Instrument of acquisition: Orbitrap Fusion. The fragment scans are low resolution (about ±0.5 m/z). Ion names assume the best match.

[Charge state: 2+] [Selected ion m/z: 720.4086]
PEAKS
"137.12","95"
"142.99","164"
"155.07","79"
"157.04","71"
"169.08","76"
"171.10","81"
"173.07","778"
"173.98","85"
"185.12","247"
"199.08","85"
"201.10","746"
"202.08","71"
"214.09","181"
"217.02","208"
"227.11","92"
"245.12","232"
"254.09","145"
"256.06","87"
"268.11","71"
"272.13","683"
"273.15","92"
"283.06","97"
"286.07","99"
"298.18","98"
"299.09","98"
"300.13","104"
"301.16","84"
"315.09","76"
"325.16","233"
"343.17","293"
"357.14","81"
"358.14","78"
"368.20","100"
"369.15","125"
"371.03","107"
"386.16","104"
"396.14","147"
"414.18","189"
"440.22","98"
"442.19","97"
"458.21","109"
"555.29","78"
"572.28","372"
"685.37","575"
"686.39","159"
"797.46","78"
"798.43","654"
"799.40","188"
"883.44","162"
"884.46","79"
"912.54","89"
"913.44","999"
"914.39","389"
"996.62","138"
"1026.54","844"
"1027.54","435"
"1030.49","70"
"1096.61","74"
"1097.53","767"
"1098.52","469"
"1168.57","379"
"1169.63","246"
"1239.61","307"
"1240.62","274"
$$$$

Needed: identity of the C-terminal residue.
R, that is, arginine.

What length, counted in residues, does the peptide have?
14 residues long.

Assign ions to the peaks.
173.07,a2
185.12,y1
201.10,b2
254.09,b3-H2O
268.11,y2-H2O
272.13,b3
286.07,y2
315.09,a4
325.16,b4-H2O
343.17,b4
357.14,y3
386.16,a5
396.14,b5-H2O
414.18,b5
440.22,y4-H2O
458.21,y4
555.29,y5-NH3
572.28,y5
685.37,y6
686.39,y6 13C
798.43,y7
799.40,y7 13C
913.44,y8
914.39,y8 13C
1026.54,y9
1027.54,y9 13C
1097.53,y10
1098.52,y10 13C
1168.57,y11
1169.63,y11 13C
1239.61,y12
1240.62,y12 13C

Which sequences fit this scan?
SLAAALDILNTATR(+10.01)
Est. probability: 99%

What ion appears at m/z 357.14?
That's y3 at m/z 357.14, in other words the last 3 residues (ATR), charge 1+.

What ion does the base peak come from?
m/z 913.44 = y8; the last 8 residues (DILNTATR), charge 1+.